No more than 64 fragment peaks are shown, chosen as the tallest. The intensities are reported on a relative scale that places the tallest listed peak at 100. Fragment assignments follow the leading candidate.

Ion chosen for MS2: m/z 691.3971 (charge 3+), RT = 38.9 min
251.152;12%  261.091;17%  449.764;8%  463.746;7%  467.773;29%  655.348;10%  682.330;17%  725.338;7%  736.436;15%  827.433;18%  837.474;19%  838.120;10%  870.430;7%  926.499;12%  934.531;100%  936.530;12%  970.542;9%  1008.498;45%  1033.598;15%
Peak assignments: [(736.436, "y(6)"), (837.474, "y(7) +T"), (934.531, "y(8) +P"), (467.773, "y(8)^2+"), (1033.598, "y(9) +V"), (655.348, "b(7)"), (827.433, "b(9) +TA"), (926.499, "b(10) +V")]
Plausible peptides:
1. ALADANVTAVLVPTSTLFLR (confidence 90%)
Modifications: none | Elemental formula: C94H158N24O28 | Monoisotopic mass: 2071.1677 Da | Share of listed intensity explained: 59% | Cleavages seen: 7 of 19 | Organism: Myxococcus xanthus | Measured neutral mass: 2071.169 Da | Stretches of unproven order: A1-V7, T8-A9, S15-R20

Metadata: Origin (species): Myxococcus xanthus. Conditions of this sample: material: cells; treatment: biotin 100 µM and cephalexin 35 µg/ml; time: 4 h; medium: 1% CTT liquid medium; extract: streptavidin enrichment of biotinylated proteins, on-bead tryptic digest. Cleavage enzyme: trypsin. Recorded with HCD fragmentation (instrument: Orbitrap Exploris 480).